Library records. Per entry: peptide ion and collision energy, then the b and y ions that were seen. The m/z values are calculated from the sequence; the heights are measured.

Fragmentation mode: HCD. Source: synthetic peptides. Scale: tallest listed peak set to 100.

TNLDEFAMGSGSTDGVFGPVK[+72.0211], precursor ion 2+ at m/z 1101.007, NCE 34
216.098	100	b2
329.182	16	b3
415.255	5	y3
444.209	11	b4
573.251	29	b5
791.357	83	b7

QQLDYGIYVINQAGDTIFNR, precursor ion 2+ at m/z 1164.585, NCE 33
175.119	43	y1
257.124	52	b2
289.162	13	y2
370.208	16	b3
436.230	37	y3
485.235	5	b4
549.314	11	y4
648.299	5	b5
650.362	100	y5
705.320	10	b6
765.389	7	y6
818.404	13	b7
822.410	40	y7
893.448	42	y8
981.468	11	b8
1021.506	22	y9
1135.549	84	y10
1248.633	83	y11
1347.702	47	y12
1510.765	74	y13
1623.849	13	y14
1680.870	20	y15
1843.934	4	y16
1958.961	5	y17

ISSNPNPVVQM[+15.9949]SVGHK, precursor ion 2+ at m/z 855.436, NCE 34
147.113	14	y1
201.123	41	b2
284.172	10	y2
288.155	8	b3
341.193	24	y3
402.198	19	b4
527.294	13	y5
549.292	35	y10++
613.294	10	b6
654.840	24	y12++
674.329	13	y6
802.388	24	y7
901.456	31	y8
1000.524	10	y9
1097.577	100	y10
1211.620	12	y11
1308.673	38	y12

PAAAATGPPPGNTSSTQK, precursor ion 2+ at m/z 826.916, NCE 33
147.113	2	y1
169.097	29	b2
240.134	59	b3
275.171	2	y2
311.171	48	b4
376.219	4	y3
382.208	23	b5
460.228	2	y9++
463.251	3	y4
483.256	7	b6
508.754	6	y10++
540.278	8	b7
550.283	6	y5
557.280	17	y11++
637.330	2	b8
651.331	9	y6
734.383	2	b9
765.374	5	y7
822.395	4	y8
919.448	29	y9
1016.501	59	y10
1113.553	100	y11
1170.575	62	y12
1271.623	34	y13
1342.660	17	y14
1413.697	5	y15
1484.734	4	y16

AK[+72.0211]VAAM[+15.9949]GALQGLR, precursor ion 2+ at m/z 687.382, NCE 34
175.119	33	y1
272.160	100	b2
288.203	6	y2
345.224	12	y3
371.229	36	b3
442.266	10	b4
473.283	8	y4
586.367	9	y5
657.404	5	y6
714.426	35	y7
861.461	17	y8
932.498	31	y9
1003.535	58	y10
1102.604	38	y11

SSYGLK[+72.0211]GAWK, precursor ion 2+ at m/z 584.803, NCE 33
147.113	55	y1
175.071	14	b2
333.192	16	y2
395.156	14	b4
461.251	34	y4
497.771	20	y8++
661.367	37	y5
774.451	20	y6
831.472	100	y7
994.536	15	y8

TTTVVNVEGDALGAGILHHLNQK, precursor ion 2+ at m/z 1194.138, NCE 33
304.150	30	b3
389.214	35	y3
403.219	41	b4
502.287	39	b5
502.298	39	y4
639.357	56	y5
715.398	24	b7
776.416	44	y6
889.500	22	y7
1059.606	32	y9
1130.643	100	y10
1187.664	87	y11
1300.748	31	y12
1371.786	44	y13
1543.834	55	y15
1672.877	42	y16
1885.977	29	b19
1885.988	29	y18

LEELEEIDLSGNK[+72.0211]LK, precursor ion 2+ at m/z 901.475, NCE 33
147.113	20	y1
243.134	100	b2
260.197	7	y2
372.177	67	b3
460.313	16	y3
485.261	11	b4
574.356	8	y4
614.303	9	b5
631.377	24	y5
718.409	42	y6
743.346	10	b6
831.493	30	y7
946.520	62	y8
1059.604	35	y9
1188.647	29	y10
1317.690	34	y11
1430.774	10	y12

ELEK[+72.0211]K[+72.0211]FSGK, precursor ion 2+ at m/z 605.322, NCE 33
147.113	39	y1
204.134	36	y2
243.134	16	b2
291.166	77	y3
419.737	16	y6++
438.235	88	y4
540.800	15	y8++
572.293	4	b4
638.351	100	y5
838.467	59	y6
967.509	71	y7

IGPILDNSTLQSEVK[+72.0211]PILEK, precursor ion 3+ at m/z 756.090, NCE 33
147.113	10	y1
171.113	3	b2
268.166	12	b3
276.155	10	y2
300.192	10	y5++
381.250	15	b4
389.239	21	y3
400.250	6	y6++
449.784	3	y7++
494.334	8	b5
502.324	3	y4
557.821	1	y9++
599.376	100	y5
609.361	6	b6
678.393	1	y11++
723.404	3	b7
799.492	41	y6
810.436	2	b8
898.561	31	y7
911.483	11	b9
1024.567	7	b10
1027.603	14	y8
1114.635	39	y9
1152.626	3	b11
1239.658	1	b12
1242.694	7	y10
1355.778	1	y11
1368.701	4	b13
1467.769	3	b14

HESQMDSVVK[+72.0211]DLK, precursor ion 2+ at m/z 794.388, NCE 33
147.113	29	y1
260.197	36	y2
267.109	100	b2
354.141	10	b3
375.224	18	y3
408.153	2	b7++
482.199	9	b4
575.340	38	y4
613.240	11	b5
674.408	23	y5
728.267	17	b6
773.477	5	y6
815.299	10	b7
860.509	20	y7
914.367	25	b8
975.536	16	y8
1013.436	28	b9
1106.576	15	y9
1213.552	7	b10
1234.635	8	y10
1321.667	58	y11
1328.579	26	b11
1441.663	4	b12
1450.709	25	y12